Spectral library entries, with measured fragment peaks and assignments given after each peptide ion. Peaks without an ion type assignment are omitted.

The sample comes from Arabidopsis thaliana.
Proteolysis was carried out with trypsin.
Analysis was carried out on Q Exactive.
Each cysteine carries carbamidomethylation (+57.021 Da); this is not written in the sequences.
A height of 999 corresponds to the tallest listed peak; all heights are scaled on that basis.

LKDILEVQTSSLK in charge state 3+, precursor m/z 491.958
- 342.205 [329] "internal DIL"
- 357.212 [313] "b3"
- 470.296 [384] "b4"
- 535.309 [999] "y5"
- 583.381 [225] "b5"
- 646.344 [765] "y6-17"
- 663.374 [905] "y6"
- 712.424 [660] "b6"
- 745.405 [121] "y7-17"
- 762.436 [461] "y7"
- 811.496 [265] "b7"
- 891.480 [189] "y8"
Confidence: 99%

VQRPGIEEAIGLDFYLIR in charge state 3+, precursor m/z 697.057
- 401.287 [43] "y3"
- 455.242 [157] "b8^2"
- 490.762 [155] "b9^2"
- 564.354 [62] "y4"
- 651.399 [49] "b6"
- 711.426 [222] "y5"
- 780.439 [74] "b7"
- 826.450 [416] "y6"
- 909.483 [255] "b8"
- 939.542 [139] "y7"
- 952.523 [90] "a9"
- 980.521 [508] "b9"
- 996.558 [999] "y8"
- 1065.606 [53] "a10"
- 1093.596 [47] "b10"
- 1109.640 [153] "y9"
- 1150.619 [162] "b11"
Confidence: 99%

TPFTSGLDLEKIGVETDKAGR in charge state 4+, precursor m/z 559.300
- 391.894 [69] "y11^3"
- 431.272 [300] "y4"
- 466.742 [362] "y9^2"
- 472.606 [264] "y13^3"
- 523.292 [263] "y10^2"
- 534.036 [818] "y20^4"
- 546.313 [131] "y5"
- 555.050 [84] "p-17^4"
- 567.646 [260] "y16^3"
- 587.335 [405] "y11^2"
- 596.655 [596] "y17^3"
- 630.338 [676] "y18^3"
- 642.849 [150] "b12-18^2"
- 647.352 [306] "y6"
- 651.859 [390] "b12^2"
- 679.366 [323] "y19^3"
- 708.400 [268] "y13^2"
- 765.910 [775] "y14^2"
- 776.396 [399] "y7"
- 819.388 [141] "b8"
- 850.969 [495] "y16^2"
- 875.461 [134] "y8"
- 885.976 [75] "y17-17^2"
- 894.487 [911] "y17^2"
- 914.489 [61] "y9-18"
- 932.487 [999] "b9"
- 945.008 [360] "y18^2"
- 1045.569 [467] "y10"
- 1302.679 [126] "b12"
Confidence: 99%

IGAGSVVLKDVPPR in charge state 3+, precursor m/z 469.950
- 369.221 [191] "y3"
- 462.290 [139] "y8^2"
- 468.295 [348] "y4"
- 583.320 [364] "y5"
- 619.361 [173] "y12^2"
- 647.883 [999] "y13^2"
- 711.422 [345] "y6"
- 824.495 [425] "y7"
- 923.567 [416] "y8"
Confidence: 99%

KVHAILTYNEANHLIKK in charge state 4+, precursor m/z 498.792
- 275.212 [317] "y2"
- 348.200 [168] "b3-17"
- 388.290 [180] "y3"
- 419.250 [265] "b4-17"
- 436.274 [592] "b4"
- 476.778 [306] "y8^2"
- 501.385 [197] "y4"
- 525.294 [189] "y9-17^2"
- 533.809 [741] "y9^2"
- 549.356 [703] "b5"
- 615.334 [949] "y10^2"
- 645.415 [138] "b6-17"
- 665.860 [999] "y11^2"
- 752.483 [210] "y6"
- 763.492 [250] "b7"
- 823.516 [287] "y7"
- 934.565 [184] "y8-18"
- 952.552 [329] "y8"
- 1066.609 [655] "y9"
Confidence: 99%

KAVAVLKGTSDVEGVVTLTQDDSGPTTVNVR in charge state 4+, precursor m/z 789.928
- 388.227 [215] "y3"
- 460.166 [67] "internal TQDD"
- 469.316 [182] "b5"
- 535.817 [67] "b11^2"
- 582.393 [145] "b6"
- 588.348 [235] "y5"
- 623.701 [94] "b19^3"
- 635.813 [59] "y12-18^2"
- 649.866 [68] "b13^2"
- 678.379 [519] "b14^2"
- 689.398 [180] "y6"
- 727.915 [999] "b15^2"
- 769.435 [77] "y7-17"
- 777.451 [486] "b16^2"
- 786.460 [969] "y7"
- 818.976 [494] "b17-18^2"
- 827.972 [454] "b17^2"
- 843.475 [923] "y8"
- 912.497 [82] "y9-18"
- 930.505 [584] "y9"
- 986.524 [117] "y29^3"
- 1045.530 [595] "y10"
- 1160.560 [917] "y11"
- 1271.589 [93] "y12-17"
- 1288.609 [632] "y12"
- 1389.675 [365] "y13"
Confidence: 99%